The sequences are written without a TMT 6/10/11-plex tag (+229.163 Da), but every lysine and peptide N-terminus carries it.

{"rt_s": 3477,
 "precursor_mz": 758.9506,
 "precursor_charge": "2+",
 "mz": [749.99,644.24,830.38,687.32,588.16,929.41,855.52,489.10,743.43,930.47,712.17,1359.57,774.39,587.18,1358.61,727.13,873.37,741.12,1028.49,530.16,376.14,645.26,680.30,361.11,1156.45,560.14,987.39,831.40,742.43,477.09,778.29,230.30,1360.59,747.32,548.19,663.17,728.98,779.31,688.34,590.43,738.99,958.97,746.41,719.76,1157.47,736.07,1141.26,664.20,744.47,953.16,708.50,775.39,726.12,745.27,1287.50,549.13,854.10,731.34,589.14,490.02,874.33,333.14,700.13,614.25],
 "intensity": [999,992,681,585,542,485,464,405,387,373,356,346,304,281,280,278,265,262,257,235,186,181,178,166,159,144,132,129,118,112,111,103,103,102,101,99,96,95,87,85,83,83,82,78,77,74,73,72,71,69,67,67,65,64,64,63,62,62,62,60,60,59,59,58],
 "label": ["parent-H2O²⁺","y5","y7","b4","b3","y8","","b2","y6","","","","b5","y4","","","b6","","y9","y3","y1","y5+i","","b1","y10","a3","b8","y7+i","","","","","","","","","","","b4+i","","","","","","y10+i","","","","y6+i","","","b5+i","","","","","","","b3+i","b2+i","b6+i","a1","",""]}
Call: MQVVSVGGPGK, very high, 99%
Modified residues: only the fixed ones | Mass error: +1.2 ppm | Matched intensity: 62% | From protein: Constitutive coactivator of PPAR-gamma-like protein 2 (FAM120C, Q9NX05) | Measured neutral mass: 1515.887 Da | Order not fixed by the main ion series: P9-G10

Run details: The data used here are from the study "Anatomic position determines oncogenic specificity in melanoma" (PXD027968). Source species: Homo sapiens. Conditions of this sample: strain: WM3918; material: melanoma cells; genotype: CRKL overexpression; extract: anti-V5 immunoprecipitation; multiplexed groups: V5-tagged CRKL bait (6 replicates) and untagged CRKL control (5 replicates). Proteolysis: trypsin. Run on Orbitrap Fusion Lumos, fragmented with CID. Fragment masses are of low resolution, good to about 0.5 m/z.